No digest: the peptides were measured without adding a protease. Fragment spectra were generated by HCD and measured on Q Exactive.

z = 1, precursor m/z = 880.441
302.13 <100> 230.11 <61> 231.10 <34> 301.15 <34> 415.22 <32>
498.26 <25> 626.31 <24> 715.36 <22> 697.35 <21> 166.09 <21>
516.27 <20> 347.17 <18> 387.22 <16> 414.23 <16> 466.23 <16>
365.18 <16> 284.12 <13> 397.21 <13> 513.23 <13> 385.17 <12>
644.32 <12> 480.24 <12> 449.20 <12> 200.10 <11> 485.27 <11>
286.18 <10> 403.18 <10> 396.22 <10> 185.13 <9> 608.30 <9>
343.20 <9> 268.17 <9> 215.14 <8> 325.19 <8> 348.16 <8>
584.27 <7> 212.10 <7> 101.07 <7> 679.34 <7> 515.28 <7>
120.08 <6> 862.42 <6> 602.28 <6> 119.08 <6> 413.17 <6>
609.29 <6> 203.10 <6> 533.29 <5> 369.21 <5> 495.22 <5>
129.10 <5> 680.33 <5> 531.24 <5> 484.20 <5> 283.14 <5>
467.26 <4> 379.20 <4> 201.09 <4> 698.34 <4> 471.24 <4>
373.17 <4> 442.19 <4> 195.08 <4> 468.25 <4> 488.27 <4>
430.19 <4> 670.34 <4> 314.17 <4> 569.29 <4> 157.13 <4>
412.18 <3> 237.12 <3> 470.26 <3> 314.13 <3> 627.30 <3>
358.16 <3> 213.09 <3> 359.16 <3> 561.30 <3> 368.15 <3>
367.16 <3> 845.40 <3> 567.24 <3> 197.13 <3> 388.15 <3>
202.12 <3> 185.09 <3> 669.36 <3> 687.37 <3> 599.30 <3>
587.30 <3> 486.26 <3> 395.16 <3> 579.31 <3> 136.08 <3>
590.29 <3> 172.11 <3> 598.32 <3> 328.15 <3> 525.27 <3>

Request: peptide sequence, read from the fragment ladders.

Precursor m/z 880.441 at 1+ works out to 879.434 Da neutral mass.

y series, read from the C-terminus, starting from water plus a proton (19.018):
y1 166.09: +147.07 = F
y2 237.12: +71.03 = A
y3 365.18: +128.06 = Q
y4 466.23: +101.05 = T
y5 579.31: +113.08 = L/I
From the final y ion to the full peptide (MH+): 301.13 = a gap that this step does not resolve

Stepping through the b ions from the N-terminus, beginning from a proton (1.007):
b2 231.10: +230.09 = a mass that would fit E + T, or M + V
b3 302.13: +71.03 = A
b4 415.22: +113.09 = L/I
b5 516.27: +101.05 = T
b6 644.32: +128.05 = Q
b7 715.36: +71.04 = A
From the last b ion up to MH+ less water: 147.07 = F

Partial sequence: {230.09}ALTQAF. Read L as L or I.

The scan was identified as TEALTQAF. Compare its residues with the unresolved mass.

- TE: calculated 230.090, observed 230.09
Whole peptide: calculated 879.434 Da, measured 879.434.

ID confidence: 99%
Matched peaks: 101.07 is imm. Q; 120.08 is imm. F; 157.13 is AL-CO internal; 166.09 is y1; 172.11 is QA-CO internal; 185.13 is AL internal; 197.13 is LT-H2O internal; 200.10 is QA internal; 201.09 is EA internal; 202.12 is TQ-CO internal; 203.10 is a2; 212.10 is TQ-H2O internal; 215.14 is LT internal; 230.11 is TQ internal; 231.10 is b2; 237.12 is y2; 268.17 is ALT-H2O internal; 283.14 is TQA-H2O internal; 286.18 is ALT internal; 301.15 is TQA internal; 302.13 is b3; 314.17 is EAL internal; 325.19 is LTQ-H2O internal; 343.20 is LTQ internal; 347.17 is y3-H2O; 365.18 is y3; 387.22 is a4; 397.21 is b4-H2O; 414.23 is ALTQ internal; 415.22 is b4; 449.20 is y4-NH3; 466.23 is y4; 488.27 is a5; 498.26 is b5-H2O; 516.27 is b5; 561.30 is y5-H2O; 579.31 is y5; 626.31 is b6-H2O; 627.30 is b6-NH3; 644.32 is b6; 687.37 is a7; 697.35 is b7-H2O; 698.34 is b7-NH3; 715.36 is b7